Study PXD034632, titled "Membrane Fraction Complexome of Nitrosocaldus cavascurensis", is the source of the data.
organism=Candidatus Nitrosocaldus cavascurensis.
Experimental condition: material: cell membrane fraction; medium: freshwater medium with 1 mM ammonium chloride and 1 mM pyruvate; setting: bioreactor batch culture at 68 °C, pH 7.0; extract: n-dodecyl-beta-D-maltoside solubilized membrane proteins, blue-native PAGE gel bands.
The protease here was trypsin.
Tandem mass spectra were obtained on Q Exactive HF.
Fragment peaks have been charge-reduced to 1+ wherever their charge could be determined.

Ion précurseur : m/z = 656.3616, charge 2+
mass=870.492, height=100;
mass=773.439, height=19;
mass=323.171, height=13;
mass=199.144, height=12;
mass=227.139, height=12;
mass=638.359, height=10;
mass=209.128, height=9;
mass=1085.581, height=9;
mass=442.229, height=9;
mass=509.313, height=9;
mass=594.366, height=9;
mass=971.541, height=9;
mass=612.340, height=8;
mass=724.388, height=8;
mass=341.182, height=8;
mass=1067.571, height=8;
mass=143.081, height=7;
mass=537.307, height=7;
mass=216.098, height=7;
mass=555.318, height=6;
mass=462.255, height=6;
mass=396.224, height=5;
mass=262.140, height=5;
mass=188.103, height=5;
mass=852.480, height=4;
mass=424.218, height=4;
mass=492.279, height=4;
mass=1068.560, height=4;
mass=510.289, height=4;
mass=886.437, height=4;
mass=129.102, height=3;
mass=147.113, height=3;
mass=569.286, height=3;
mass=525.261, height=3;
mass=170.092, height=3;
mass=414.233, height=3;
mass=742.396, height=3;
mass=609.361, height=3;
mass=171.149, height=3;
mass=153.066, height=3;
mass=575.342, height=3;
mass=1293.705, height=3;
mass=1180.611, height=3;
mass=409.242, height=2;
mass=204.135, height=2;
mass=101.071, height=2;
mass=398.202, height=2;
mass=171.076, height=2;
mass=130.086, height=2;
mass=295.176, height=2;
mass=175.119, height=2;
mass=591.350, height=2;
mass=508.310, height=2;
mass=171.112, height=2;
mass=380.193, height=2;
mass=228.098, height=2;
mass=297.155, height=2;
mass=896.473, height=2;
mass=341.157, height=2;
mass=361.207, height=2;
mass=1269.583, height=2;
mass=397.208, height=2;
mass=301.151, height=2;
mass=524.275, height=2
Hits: not identified